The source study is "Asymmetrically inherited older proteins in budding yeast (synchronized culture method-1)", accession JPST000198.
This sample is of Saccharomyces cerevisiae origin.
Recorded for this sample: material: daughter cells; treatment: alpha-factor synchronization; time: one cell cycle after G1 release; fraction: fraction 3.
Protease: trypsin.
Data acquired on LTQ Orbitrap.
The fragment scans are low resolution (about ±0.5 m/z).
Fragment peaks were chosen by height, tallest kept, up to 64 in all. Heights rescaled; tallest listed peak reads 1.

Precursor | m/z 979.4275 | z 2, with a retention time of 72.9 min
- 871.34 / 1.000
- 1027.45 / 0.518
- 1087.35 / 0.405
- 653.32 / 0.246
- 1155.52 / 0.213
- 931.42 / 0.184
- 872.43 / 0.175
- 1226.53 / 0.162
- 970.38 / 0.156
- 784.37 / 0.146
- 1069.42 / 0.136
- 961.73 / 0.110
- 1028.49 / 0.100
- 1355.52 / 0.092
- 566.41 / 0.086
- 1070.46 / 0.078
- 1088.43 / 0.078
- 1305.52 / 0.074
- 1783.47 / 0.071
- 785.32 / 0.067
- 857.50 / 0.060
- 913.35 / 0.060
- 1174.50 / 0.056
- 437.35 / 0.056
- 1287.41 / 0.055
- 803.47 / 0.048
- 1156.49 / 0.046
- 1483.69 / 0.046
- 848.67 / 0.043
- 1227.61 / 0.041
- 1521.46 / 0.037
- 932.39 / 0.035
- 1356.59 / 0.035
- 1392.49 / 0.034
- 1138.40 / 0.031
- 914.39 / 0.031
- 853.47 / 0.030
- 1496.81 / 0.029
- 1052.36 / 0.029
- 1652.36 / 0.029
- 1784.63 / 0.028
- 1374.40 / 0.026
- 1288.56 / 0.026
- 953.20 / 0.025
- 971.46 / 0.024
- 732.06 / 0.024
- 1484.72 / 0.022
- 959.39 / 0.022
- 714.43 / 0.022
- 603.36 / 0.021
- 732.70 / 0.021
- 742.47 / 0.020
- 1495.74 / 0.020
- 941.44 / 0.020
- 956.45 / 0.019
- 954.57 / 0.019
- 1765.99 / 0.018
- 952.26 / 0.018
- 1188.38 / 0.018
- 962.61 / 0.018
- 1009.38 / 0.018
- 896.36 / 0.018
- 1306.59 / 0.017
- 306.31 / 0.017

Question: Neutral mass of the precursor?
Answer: 1956.840 Da, where the mass equals 2 times (m/z − 1.00728).

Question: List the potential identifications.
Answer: IMTEQEAQGVSMSEMMR [99%]

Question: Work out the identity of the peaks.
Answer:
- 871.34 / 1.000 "y(7)"
- 1027.45 / 0.518 "y(9)"
- 1087.35 / 0.405 "b(10)"
- 653.32 / 0.246 "y(5)"
- 1155.52 / 0.213 "y(10)"
- 931.42 / 0.184 "b(8)"
- 872.43 / 0.175 "y(7) isotope"
- 1226.53 / 0.162 "y(11)"
- 970.38 / 0.156 "unassigned"
- 784.37 / 0.146 "y(6)"
- 1069.42 / 0.136 "b(10)-H2O"
- 961.73 / 0.110 "unassigned"
- 1028.49 / 0.100 "y(9) isotope"
- 1355.52 / 0.092 "y(12)"
- 566.41 / 0.086 "y(4)"
- 1070.46 / 0.078 "unassigned"
- 1088.43 / 0.078 "b(10) isotope"
- 1305.52 / 0.074 "b(12)"
- 1783.47 / 0.071 "unassigned"
- 785.32 / 0.067 "unassigned"
- 857.50 / 0.060 "y(15)++"
- 913.35 / 0.060 "b(8)-H2O"
- 1174.50 / 0.056 "b(11)"
- 437.35 / 0.056 "y(3)"
- 1287.41 / 0.055 "b(12)-H2O"
- 803.47 / 0.048 "b(7)"
- 1156.49 / 0.046 "unassigned"
- 1483.69 / 0.046 "y(13)"
- 848.67 / 0.043 "unassigned"
- 1227.61 / 0.041 "y(11) isotope"
- 1521.46 / 0.037 "b(14)"
- 932.39 / 0.035 "b(8) isotope"
- 1356.59 / 0.035 "y(12) isotope"
- 1392.49 / 0.034 "b(13)"
- 1138.40 / 0.031 "y(10)-NH3"
- 914.39 / 0.031 "unassigned"
- 853.47 / 0.030 "y(7)-H2O"
- 1496.81 / 0.029 "unassigned"
- 1052.36 / 0.029 "unassigned"
- 1652.36 / 0.029 "unassigned"
- 1784.63 / 0.028 "unassigned"
- 1374.40 / 0.026 "unassigned"
- 1288.56 / 0.026 "unassigned"
- 953.20 / 0.025 "unassigned"
- 971.46 / 0.024 "unassigned"
- 732.06 / 0.024 "unassigned"
- 1484.72 / 0.022 "y(13) isotope"
- 959.39 / 0.022 "unassigned"
- 714.43 / 0.022 "b(6)-H2O"
- 603.36 / 0.021 "b(5)"
- 732.70 / 0.021 "unassigned"
- 742.47 / 0.020 "unassigned"
- 1495.74 / 0.020 "unassigned"
- 941.44 / 0.020 "unassigned"
- 956.45 / 0.019 "unassigned"
- 954.57 / 0.019 "unassigned"
- 1765.99 / 0.018 "unassigned"
- 952.26 / 0.018 "unassigned"
- 1188.38 / 0.018 "unassigned"
- 962.61 / 0.018 "unassigned"
- 1009.38 / 0.018 "y(9)-H2O"
- 896.36 / 0.018 "unassigned"
- 1306.59 / 0.017 "b(12) isotope"
- 306.31 / 0.017 "unassigned"